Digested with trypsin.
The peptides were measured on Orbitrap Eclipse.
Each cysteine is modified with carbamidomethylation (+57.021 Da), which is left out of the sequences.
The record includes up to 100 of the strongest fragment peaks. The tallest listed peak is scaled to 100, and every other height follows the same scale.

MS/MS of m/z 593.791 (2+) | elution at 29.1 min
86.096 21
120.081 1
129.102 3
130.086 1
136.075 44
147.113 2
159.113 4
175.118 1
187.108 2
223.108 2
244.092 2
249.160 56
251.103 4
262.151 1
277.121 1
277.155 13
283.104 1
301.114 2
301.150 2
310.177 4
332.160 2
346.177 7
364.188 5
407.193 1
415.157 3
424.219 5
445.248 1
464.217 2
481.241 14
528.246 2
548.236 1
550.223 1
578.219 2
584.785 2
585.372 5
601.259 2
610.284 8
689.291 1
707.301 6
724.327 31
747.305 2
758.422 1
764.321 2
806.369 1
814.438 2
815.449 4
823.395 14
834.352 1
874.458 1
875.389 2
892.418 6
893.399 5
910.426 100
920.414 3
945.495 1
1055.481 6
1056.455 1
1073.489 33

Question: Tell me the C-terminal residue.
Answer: K, that is, lysine.

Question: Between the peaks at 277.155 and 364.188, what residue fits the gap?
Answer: The step is 87.033; serine (S) has residue mass 87.032 and matches it.

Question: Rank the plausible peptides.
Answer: IYSVNEGNYK, confident, 99%

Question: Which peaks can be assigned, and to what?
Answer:
y1 +K 147.113
y2 +Y 310.177
y3 +N 424.219
y4 +G 481.241
y5 +E 610.284
y6 +N 724.327
y7 +V 823.395
y8 +S 910.426
y9 +Y 1073.489
b2 +IY 277.155
b3 +S 364.188
y1-18 129.102
y1-17 130.086
y3-17 407.193
y4-17 464.217
y6-17 707.301
y7-17 806.369
y8-18 892.418
y8-17 893.399
y9-18 1055.481
y9-17 1056.455
y9-18^2 528.246
b3-18 346.177
b4-18 445.248
a2 249.160
parent-18^2 584.785
int SV-28 159.113
int SV 187.108
int YS-28 223.108
int NE 244.092
int YS 251.103
int NEG-18 283.104
int NEG 301.114
int SVN 301.150
int NEGN 415.157
immonium L/I 86.096
immonium Y 136.075

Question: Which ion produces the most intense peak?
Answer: m/z 910.426 is assigned as y8, that is, the last 8 residues (SVNEGNYK), charge 1+.

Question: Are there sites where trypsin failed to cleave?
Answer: There are none.

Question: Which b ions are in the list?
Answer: b2 and b3.

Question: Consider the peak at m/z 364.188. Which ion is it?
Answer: m/z 364.188: b3, the first 3 residues (IYS), charge 1+.